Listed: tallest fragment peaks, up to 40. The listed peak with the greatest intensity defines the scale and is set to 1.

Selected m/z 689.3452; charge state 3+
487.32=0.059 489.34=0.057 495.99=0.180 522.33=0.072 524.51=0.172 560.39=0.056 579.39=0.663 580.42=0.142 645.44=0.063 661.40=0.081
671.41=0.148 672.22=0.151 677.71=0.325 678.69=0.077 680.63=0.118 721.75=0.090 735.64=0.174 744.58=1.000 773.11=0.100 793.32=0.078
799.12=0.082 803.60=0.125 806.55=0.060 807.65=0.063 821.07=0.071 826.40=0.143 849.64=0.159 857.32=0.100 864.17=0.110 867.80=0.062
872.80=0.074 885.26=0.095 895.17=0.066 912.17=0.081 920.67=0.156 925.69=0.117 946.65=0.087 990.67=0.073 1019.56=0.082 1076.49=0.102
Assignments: 522.33 = y4, 579.39 = y5 +G, 806.55 = y7 +NI, 990.67 = y9 +PS, 495.99 = y9++, 524.51 = y10++ +G, 799.12 = y15++, 849.64 = y16++ +T, 885.26 = y17++ +A, 920.67 = y18++ +A, 803.60 = b8, 1019.56 = b10 +SE, 1076.49 = b11 +G, 744.58 = b15++, 773.11 = b16++ +G, 946.65 = b19++ +SIF, 735.64 = b15-H2O++, 807.65 = b17-H2O++, 864.17 = b18-H2O++, 580.42 = y5 isotope
Proposed peptide: LLAATGEM(+15.99)SEGPSNIGSIFR
Match confidence: very strong, 99%
Explained intensity: 65%
Bonds covered: 11 of 19
From protein: Oligopeptidase F (SAMN02745229_00304, A0A1M5QH76)
Protein's organism: Butyrivibrio fibrisolvens
Observed mass: 2065.014 Da
Residues whose order the peaks leave open: G6-M8, S9-E10, P12-S13, N14-I15, S17-F19

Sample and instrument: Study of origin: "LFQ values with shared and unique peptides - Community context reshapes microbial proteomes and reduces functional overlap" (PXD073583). Conditions of this sample: medium: YCFA medium. The digest was prepared with trypsin. The fragmentation method was CID. Fragment tolerance: 0.5 m/z.